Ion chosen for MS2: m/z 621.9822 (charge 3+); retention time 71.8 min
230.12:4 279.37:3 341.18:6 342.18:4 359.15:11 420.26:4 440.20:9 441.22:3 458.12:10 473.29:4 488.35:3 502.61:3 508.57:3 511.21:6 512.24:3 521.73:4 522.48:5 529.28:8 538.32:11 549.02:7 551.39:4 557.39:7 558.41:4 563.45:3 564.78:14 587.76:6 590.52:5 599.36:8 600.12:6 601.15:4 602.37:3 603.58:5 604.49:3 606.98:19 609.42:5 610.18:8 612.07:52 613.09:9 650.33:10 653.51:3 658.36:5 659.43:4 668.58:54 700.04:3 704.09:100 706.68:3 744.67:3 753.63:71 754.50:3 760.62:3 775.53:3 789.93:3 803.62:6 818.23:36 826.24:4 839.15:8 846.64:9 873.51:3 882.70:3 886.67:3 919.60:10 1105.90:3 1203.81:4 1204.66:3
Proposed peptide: D[+57.0215]GEVALFRPEENFKR
Est. probability: 0.55
Other candidates: [+57.0215]-DGEVALFRPEENFKR [0.30]
These differ only in where the modification sits.
Source protein: Probable branched-chain-amino-acid aminotransferase (ilvE, P63512)
Residues: 79-93
Taxon: Staphylococcus aureus
Measured neutral mass: 1862.925 Da
Identified fragments for the first candidate: 919.60 y7, 538.32 y8^2, 612.07 y9^2, 668.58 y10^2, 704.09 y11^2, 753.63 y12^2, 818.23 y13^2, 846.64 y14^2, 564.78 y14^3, 230.12 b2, 359.15 b3, 458.12 b4, 529.28 b5, 473.29 b8^2, 341.18 b3-H2O, 511.21 b5-H2O, 440.20 b4-H2O or y10-H2O^3

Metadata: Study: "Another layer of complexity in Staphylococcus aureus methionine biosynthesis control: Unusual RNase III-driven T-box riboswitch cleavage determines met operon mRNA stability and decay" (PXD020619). The sample was obtained from Staphylococcus aureus subsp. aureus str. Newman. Conditions of this sample: strain: Newman; material: cells; medium: chemically defined medium without methionine; treatment: methionine addition after methionine deprivation; dose: 10 mM methionine; time: 240 min after methionine addition; method: Orbitrap Elite, label-free. The protease here was trypsin. Fragmentation = CID. Fragment masses are of low resolution, good to about 0.5 m/z.